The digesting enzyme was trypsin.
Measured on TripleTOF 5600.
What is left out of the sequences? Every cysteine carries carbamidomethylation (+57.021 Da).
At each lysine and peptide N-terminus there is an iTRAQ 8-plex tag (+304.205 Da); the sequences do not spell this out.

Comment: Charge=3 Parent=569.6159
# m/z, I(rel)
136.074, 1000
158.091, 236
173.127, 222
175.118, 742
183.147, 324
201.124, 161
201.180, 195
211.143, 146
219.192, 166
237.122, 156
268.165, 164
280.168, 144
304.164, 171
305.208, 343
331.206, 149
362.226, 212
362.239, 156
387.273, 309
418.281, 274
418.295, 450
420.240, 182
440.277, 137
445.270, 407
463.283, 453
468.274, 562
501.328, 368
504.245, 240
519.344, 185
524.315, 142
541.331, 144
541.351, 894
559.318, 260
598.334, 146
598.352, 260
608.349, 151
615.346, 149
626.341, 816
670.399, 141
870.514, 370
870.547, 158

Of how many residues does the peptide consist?
Peptide length = 11 residues.

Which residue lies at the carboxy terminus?
Arginine, symbol R.

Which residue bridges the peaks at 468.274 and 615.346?
The gap amounts to 147.072; the matching residue is phenylalanine (F) at residue mass 147.068.

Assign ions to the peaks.
y1 at 175.12; y2 at 304.16; y4 at 504.25; b1 at 468.27; b2 at 615.35; y1-NH3 at 158.09; a1 at 440.28; imm(Y) at 136.07

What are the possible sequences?
YFQMSLEAEER
How sure: 99%

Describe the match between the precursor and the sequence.
The calculated m/z is 569.6169, so the error is -1.7 ppm.

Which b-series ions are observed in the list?
b1 and b2.